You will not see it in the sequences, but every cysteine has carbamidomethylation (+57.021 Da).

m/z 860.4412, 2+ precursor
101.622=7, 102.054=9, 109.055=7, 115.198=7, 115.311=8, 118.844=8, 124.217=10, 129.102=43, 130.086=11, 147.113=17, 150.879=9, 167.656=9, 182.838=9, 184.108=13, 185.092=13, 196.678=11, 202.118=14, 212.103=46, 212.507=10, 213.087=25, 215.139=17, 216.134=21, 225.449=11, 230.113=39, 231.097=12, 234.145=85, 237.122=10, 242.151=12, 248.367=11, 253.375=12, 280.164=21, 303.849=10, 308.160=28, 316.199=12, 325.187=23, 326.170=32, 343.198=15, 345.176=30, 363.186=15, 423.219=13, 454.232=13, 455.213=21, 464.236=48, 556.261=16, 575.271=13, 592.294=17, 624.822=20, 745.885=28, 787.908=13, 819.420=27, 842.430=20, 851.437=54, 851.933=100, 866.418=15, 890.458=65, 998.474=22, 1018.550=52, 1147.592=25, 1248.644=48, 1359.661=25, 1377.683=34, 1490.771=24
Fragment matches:
147.113	y1 +K
234.145	y2 +S
363.186	y3 +E
464.236	y4 +T
592.294	y5 +Q
819.420	y7 +NL
890.458	y8 +A
1018.550	y9 +K
1147.592	y10 +E
1248.644	y11 +T
624.822	y11++
1377.683	y12 +E
1490.771	y13 +L
745.885	y13++
230.113	b2 +QT
343.198	b3 +L
129.102	y1-H2O
130.086	y1-NH3
216.134	y2-H2O
345.176	y3-H2O
575.271	y5-NH3
1359.661	y12-H2O
212.103	b2-H2O
213.087	b2-NH3
325.187	b3-H2O
326.170	b3-NH3
454.232	b4-H2O
455.213	b4-NH3
556.261	b5-NH3
998.474	b9-NH3
202.118	a2
851.437	prec-H2O++
851.933	prec-NH3++
215.139	int(TL)
231.097	int(ET)
242.151	int(LQ)
102.054	immonium E
Peptide matches:
1. QTLETEKANLQTESK: 99%
Chemical formula: C71H122N20O29
Intensity explained: 79%
Bonds covered: 12 of 14
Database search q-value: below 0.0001
Neutral mass: 1718.868 Da
Residues whose order the peaks leave open: Q1-T2, N9-L10

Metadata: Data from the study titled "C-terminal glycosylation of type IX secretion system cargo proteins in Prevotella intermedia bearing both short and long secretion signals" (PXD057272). Species of origin: Prevotella intermedia ATCC 25611 = DSM 20706. Experimental condition: strain: ATCC 25611; medium: brain-heart infusion and tryptic soy broth with hemin, vitamin K and cysteine; time: 24 h growth. The digesting enzyme was trypsin. Source instrument: Orbitrap Fusion Lumos.